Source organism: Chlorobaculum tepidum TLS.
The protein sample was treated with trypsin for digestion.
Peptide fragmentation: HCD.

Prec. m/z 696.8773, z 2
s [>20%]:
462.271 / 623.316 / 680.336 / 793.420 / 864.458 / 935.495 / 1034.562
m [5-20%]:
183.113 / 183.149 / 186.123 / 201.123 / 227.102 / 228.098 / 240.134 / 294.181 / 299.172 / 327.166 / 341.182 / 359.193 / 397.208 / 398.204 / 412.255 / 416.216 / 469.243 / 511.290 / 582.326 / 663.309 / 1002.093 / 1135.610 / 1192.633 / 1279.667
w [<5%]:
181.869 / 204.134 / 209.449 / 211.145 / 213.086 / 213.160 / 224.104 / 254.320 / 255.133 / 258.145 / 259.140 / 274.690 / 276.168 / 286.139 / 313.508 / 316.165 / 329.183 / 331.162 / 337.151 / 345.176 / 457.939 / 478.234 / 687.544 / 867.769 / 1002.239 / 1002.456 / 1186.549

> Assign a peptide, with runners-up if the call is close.
1. LSGTVAALGPSYTR (99%)

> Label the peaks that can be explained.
[(276.168, "y2"), (623.316, "y5"), (680.336, "y6"), (793.420, "y7"), (864.458, "y8"), (935.495, "y9"), (1034.562, "y10"), (1135.610, "y11"), (1192.633, "y12"), (1279.667, "y13"), (201.123, "b2"), (258.145, "b3"), (359.193, "b4"), (259.140, "y2-NH3"), (663.309, "y6-NH3"), (183.113, "b2-H2O"), (240.134, "b3-H2O"), (341.182, "b4-H2O"), (511.290, "b6-H2O"), (582.326, "b7-H2O"), (329.183, "int(GTVA)"), (345.176, "int(SGTV)")]

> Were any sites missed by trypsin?
The peptide contains none.

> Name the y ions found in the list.
y2, y5, y6, y7, y8, y9, y10, y11, y12 and y13.

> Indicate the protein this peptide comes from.
ABC transporter, ATP-binding protein CydD (cydD, Q8KBG6), residues 96 to 109.

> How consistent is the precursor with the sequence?
Computed m/z 696.8777, giving -0.6 ppm error.